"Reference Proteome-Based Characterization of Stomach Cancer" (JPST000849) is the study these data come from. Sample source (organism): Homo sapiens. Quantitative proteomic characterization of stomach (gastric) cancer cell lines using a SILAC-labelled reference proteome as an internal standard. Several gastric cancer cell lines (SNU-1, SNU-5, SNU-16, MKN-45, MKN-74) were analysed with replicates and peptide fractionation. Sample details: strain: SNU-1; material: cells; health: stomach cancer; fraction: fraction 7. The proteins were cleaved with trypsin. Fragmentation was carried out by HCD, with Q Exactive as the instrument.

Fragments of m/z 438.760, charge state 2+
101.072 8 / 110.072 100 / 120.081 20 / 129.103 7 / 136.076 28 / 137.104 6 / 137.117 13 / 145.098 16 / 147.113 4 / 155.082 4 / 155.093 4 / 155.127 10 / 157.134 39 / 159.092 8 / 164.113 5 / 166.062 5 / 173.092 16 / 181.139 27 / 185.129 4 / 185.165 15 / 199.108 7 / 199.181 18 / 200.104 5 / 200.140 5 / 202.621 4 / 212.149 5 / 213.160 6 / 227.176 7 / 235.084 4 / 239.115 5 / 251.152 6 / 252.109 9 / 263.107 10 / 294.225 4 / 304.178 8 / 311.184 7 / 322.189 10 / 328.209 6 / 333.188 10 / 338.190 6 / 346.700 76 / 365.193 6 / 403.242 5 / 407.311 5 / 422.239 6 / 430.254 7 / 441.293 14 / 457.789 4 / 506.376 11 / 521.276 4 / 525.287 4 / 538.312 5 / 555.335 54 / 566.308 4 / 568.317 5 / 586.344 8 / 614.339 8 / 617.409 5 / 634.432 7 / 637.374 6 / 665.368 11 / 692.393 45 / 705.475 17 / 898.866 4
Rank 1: AIHNIFR[Label:13C(6)]
Match confidence: almost certain
Modified residues: a heavy SILAC label on R7
Calculated monoisotopic mass: 875.5073 Da
Matched intensity: 57%
Bond coverage: 6 of 6
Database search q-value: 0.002
Measured neutral mass: 875.505 Da
Residues the ladder does not order: none
Peak labels:
mz,ion
110.072,imm(H)
120.081,imm(F)
157.134,a2+
164.113,y1-NH3+
181.139,y1+
185.129,b2+
251.152,internal-IH
252.109,internal-HN
304.178,b3-H2O+
311.184,y2-NH3+
322.189,b3+
328.209,y2+
338.190,y5-NH3++
346.700,y5++
365.193,internal-IHN
403.242,y6++
430.254,prec-NH3++
441.293,y3+
538.312,y4-NH3+
555.335,y4+
692.393,y5+